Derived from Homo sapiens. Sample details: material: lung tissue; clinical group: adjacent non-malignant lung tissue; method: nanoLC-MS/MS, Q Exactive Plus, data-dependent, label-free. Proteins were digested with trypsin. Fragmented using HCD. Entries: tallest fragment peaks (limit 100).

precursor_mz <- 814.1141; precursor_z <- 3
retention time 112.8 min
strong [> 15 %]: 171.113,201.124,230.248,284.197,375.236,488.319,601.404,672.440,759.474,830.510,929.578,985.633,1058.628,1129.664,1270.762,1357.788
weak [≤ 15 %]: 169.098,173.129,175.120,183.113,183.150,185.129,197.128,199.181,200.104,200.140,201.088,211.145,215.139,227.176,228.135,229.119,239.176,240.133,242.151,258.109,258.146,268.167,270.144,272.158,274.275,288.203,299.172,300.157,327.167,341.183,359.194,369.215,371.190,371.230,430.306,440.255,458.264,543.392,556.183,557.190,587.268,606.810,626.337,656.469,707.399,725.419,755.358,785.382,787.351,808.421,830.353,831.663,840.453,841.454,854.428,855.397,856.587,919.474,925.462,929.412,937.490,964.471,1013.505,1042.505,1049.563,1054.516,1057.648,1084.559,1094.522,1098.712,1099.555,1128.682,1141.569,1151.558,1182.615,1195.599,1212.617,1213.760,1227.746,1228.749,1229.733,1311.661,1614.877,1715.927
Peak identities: 175.120 (y1), 288.203 (y2), 375.236 (y3), 488.319 (y4), 601.404 (y5), 672.440 (y6), 759.474 (y7), 830.510 (y8), 929.578 (y9), 1058.628 (y10), 1129.664 (y11), 1228.749 (y12), 1357.788 (y13), 1614.877 (y15), 1715.927 (y16), 171.113 (b2), 284.197 (b3), 371.230 (b4), 458.264 (b5), 725.419 (b8), 1212.617 (b12), 1311.661 (b13), 440.255 (b5-H2O), 707.399 (b8-H2O), 937.490 (b10-H2O), 1195.599 (b12-NH3), 169.098 (internal PA), 173.129 (internal LS-CO), 183.113 (internal LS-H2O), 185.129 (internal AI), 199.181 (internal IL-CO), 201.088 (internal AQ(+0.98)), 201.124 (internal LS), 227.176 (internal IL), 229.119 (internal EV), 240.133 (internal VAS-H2O), 258.109 (internal EQ), 258.146 (internal VAS), 268.167 (internal PAV), 300.157 (internal EVA), 369.215 (internal PAVT)
Rank 1: AVLSSPAVTEQEVAQ(+0.98)VASAILSLR (confidence 95%)
Mods: deamidation on Q15
Theoretical neutral mass: 2439.3221 Da
Error: -0.7 ppm
Matched intensity: 68%
Protein's organism: Homo sapiens
Observed mass: 2439.320 Da
Residues whose order the peaks leave open: A1-V2, P6-V8, E10-Q11